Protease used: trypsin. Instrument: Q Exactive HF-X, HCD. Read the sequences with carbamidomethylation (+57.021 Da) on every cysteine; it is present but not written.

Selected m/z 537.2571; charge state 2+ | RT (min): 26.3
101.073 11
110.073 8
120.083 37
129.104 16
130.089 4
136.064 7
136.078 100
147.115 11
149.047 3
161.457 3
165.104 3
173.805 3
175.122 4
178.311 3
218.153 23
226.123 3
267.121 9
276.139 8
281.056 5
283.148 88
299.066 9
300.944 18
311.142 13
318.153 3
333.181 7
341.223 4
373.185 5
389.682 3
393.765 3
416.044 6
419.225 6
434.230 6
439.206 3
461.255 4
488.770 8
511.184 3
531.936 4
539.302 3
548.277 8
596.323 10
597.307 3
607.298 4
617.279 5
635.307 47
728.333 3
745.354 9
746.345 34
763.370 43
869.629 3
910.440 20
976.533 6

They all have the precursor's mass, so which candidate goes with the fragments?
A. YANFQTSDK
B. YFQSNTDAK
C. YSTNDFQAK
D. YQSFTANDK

B fits best.

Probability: 99%
Fragment assignments:
101.073  immonium Q
120.083  immonium F
129.104  y1-H2O
130.089  y1-NH3
136.078  immonium Y
147.115  y1
218.153  y2
276.139  internal-FQ
283.148  a2
311.142  b2
333.181  y3
373.185  y7-H2O²⁺
434.230  y4
439.206  b3
548.277  y5
635.307  y6
745.354  y7-H2O
746.345  y7-NH3
763.370  y7
910.440  y8